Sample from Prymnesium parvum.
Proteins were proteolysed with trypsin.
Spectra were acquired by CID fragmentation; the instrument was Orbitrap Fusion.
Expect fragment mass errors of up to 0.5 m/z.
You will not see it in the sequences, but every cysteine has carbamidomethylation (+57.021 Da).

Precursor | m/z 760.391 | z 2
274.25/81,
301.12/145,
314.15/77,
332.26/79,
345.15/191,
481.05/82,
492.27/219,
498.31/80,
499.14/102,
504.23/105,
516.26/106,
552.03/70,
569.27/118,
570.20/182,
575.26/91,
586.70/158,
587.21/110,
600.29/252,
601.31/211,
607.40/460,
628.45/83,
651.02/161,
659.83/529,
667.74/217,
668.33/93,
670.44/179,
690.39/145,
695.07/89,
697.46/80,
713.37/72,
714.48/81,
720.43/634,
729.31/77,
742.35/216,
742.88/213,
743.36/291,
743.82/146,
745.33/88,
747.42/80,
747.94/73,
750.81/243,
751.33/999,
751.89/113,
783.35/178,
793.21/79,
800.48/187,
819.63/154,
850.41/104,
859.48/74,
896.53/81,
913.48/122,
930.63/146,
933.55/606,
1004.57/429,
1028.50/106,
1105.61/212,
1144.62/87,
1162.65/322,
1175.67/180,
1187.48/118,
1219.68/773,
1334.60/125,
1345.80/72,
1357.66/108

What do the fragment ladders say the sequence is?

The precursor at m/z 760.391, charge 2+, has a neutral mass of 1518.767 Da.

y ladder, starting at 19.018 for water plus a proton, read from the C-terminus:
y2 274.25: +255.23 = a gap that fits R + V (order open)
y3 345.15: +70.90 = A
y4 492.27: +147.12 = F
y5 607.40: +115.13 = D
y6 720.43: +113.03 = L/I
y7 819.63: +99.20 = V
y8 933.55: +113.92 = N
y9 1004.57: +71.02 = A
y10 1105.61: +101.04 = T
y11 1162.65: +57.04 = G
y12 1219.68: +57.03 = G
What remains between the final y ion and the whole peptide (MH+)? 300.09 = a gap that fits H + Y, or N + W (order open)

For the b series, read from the N-terminus and start from a proton (1.007):
b 301.12: +300.11 = a gap that fits H + Y, or N + W (order open)
b 516.26: +215.14 = a gap that fits K/Q + S, or N + T (order open)
b 587.21: +70.95 = A
b 800.48: +213.27 = a gap that fits G + R, or N + V (order open)
b 913.48: +113.00 = L/I
b 1028.50: +115.02 = D
b 1175.67: +147.17 = F
b 1345.80: +170.13 = a gap that fits A + V, or G + L/I (order open)
Taking water and the last b ion from MH+ leaves 155.96 = R

The complement of y 274.25 lies 99.27 from b 1345.80: V

What the steps support is <gap 300.11>GGTANVLDFAVR; they leave the rest open. I and L are not distinguished.

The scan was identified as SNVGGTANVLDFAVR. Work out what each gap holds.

The gap of 300.11 is SNV, calculated 300.143.
Its calculated mass is 1518.779 Da, and the precursor gives 1518.767.

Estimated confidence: 0.99
Annotated peaks: 274.25 y2 | 301.12 b3 | 345.15 y3 | 492.27 y4 | 498.31 b6-H2O | 516.26 b6 | 569.27 b7-H2O | 570.20 b7-NH3 | 587.21 b7 | 607.40 y5 | 659.83 y13^2 | 720.43 y6 | 751.33 p-H2O^2 | 783.35 b9-NH3 | 800.48 b9 | 819.63 y7 | 896.53 b10-NH3 | 913.48 b10 | 933.55 y8 | 1004.57 y9 | 1028.50 b11 | 1105.61 y10 | 1144.62 y11-H2O | 1162.65 y11 | 1175.67 b12 | 1219.68 y12 | 1345.80 b14